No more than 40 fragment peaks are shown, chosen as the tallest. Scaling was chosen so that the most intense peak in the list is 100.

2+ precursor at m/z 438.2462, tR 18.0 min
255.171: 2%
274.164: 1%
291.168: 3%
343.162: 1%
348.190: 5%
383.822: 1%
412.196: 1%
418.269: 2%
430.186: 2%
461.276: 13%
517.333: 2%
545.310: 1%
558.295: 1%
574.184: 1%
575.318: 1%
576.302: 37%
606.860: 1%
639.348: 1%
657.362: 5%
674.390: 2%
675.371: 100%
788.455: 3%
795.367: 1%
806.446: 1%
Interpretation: SLVSGGGVSI
Assignment confidence: confident, 99%
Modified residues: none
Elemental formula: C37H66N10O14
Calculated monoisotopic mass: 874.4760 Da
Explained intensity: 78%
Bonds covered: 5 of 9
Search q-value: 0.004
Neutral mass: 874.478 Da
Order taken from the database: S4-G7, S9-I10
Ion assignments:
  576.302 y7
  675.371 y8 +V
  788.455 y9 +L
  558.295 b7
  657.362 b8 +V
  639.348 b8-H2O

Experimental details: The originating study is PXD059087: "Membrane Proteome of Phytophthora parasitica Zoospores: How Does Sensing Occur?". Sample origin: Phytophthora nicotianae. Recorded for this sample: material: zoospore flagella membrane fraction; time: zoospore stage; medium: V8 liquid medium, then 2% water agar for 7 days, zoospores released in water; extract: membrane-enriched (Mem-PER), SDS-PAGE gel band in-gel tryptic digest. Digestion of the proteins employed trypsin. Which instrument? timsTOF Pro.